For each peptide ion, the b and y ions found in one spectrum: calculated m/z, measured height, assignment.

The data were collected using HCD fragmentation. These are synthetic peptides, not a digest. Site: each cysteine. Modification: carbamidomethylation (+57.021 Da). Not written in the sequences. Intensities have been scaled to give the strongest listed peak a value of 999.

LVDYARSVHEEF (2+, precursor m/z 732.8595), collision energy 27
```text
166.086 -- 100 (y1);
213.160 -- 120 (b2);
295.129 -- 20 (y2);
328.187 -- 100 (b3);
424.171 -- 50 (y3);
521.277 -- 340 (b9++);
561.230 -- 180 (y4);
569.270 -- 130 (y9++);
585.799 -- 659 (b10++);
626.783 -- 170 (y10++);
650.320 -- 999 (b11++);
660.299 -- 20 (y5);
676.318 -- 100 (y11++);
718.388 -- 30 (b6);
747.331 -- 20 (y6);
805.420 -- 30 (b7);
903.432 -- 40 (y7);
904.489 -- 270 (b8);
974.469 -- 60 (y8);
1041.548 -- 250 (b9);
1137.532 -- 60 (y9);
1170.590 -- 60 (b10);
1252.559 -- 230 (y10);
1351.628 -- 10 (y11)
```

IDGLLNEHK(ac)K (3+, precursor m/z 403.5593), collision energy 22
```text
147.113 -- 20 (y1);
229.118 -- 90 (b2);
286.140 -- 70 (b3);
317.218 -- 30 (y2);
349.185 -- 20 (y5++);
399.224 -- 20 (b4);
405.727 -- 120 (y6++);
454.277 -- 30 (y3);
462.269 -- 40 (y7++);
490.780 -- 559 (y8++);
548.293 -- 999 (y9++);
583.320 -- 30 (y4);
697.363 -- 110 (y5);
810.447 -- 80 (y6)
```

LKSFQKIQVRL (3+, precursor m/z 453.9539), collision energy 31
```text
132.102 -- 180 (y1);
242.186 -- 110 (b2);
288.203 -- 40 (y2);
314.711 -- 20 (y5++);
329.218 -- 30 (b3);
366.724 -- 20 (b6++);
378.758 -- 40 (y6++);
387.271 -- 70 (y3);
442.787 -- 80 (y7++);
515.330 -- 290 (y4);
516.322 -- 150 (y8++);
559.838 -- 999 (y9++);
604.345 -- 70 (b5);
614.880 -- 30 (b10++);
623.885 -- 290 (y10++);
628.414 -- 230 (y5);
732.440 -- 40 (b6);
756.509 -- 160 (y6);
884.568 -- 80 (y7)
```

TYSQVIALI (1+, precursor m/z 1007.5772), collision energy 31
```text
265.118 -- 859 (b2);
352.150 -- 280 (b3);
480.209 -- 410 (b4);
579.277 -- 999 (b5);
692.361 -- 290 (b6);
763.398 -- 310 (b7)
```

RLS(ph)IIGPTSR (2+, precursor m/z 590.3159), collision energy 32
```text
175.119 -- 929 (y1);
262.151 -- 120 (y2);
270.192 -- 649 (b2);
460.251 -- 200 (y4);
517.273 -- 959 (y5);
630.357 -- 859 (y6);
663.359 -- 380 (b5);
720.380 -- 140 (b6);
743.441 -- 999 (y7);
910.439 -- 200 (y8)
```

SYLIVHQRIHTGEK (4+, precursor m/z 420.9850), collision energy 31
```text
147.113 -- 200 (y1);
251.103 -- 160 (b2);
276.155 -- 20 (y2);
286.145 -- 20 (y5++);
333.177 -- 100 (y3);
364.187 -- 40 (b3);
369.200 -- 160 (y9+++);
402.223 -- 200 (y10+++);
420.738 -- 120 (y7++);
421.232 -- 150 (b7++);
434.225 -- 170 (y4);
439.918 -- 160 (y11+++);
477.612 -- 220 (y12+++);
484.767 -- 180 (y8++);
531.967 -- 20 (y13+++);
553.297 -- 719 (y9++);
571.283 -- 70 (y5);
602.831 -- 999 (y10++);
659.373 -- 400 (y11++);
684.367 -- 30 (y6);
715.915 -- 50 (y12++);
840.469 -- 40 (y7);
841.457 -- 20 (b7);
968.527 -- 70 (y8);
1105.586 -- 20 (y9)
```

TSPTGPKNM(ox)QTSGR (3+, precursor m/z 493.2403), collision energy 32
```text
175.119 -- 30 (y1);
189.087 -- 290 (b2);
232.140 -- 50 (y2);
319.172 -- 160 (y3);
420.220 -- 280 (y4);
469.230 -- 60 (y8++);
517.756 -- 330 (y9++);
546.267 -- 789 (y10++);
548.279 -- 190 (y5);
596.791 -- 999 (y11++);
645.317 -- 929 (y12++);
695.314 -- 60 (y6);
809.357 -- 190 (y7);
937.452 -- 30 (y8);
1091.526 -- 30 (y10)
```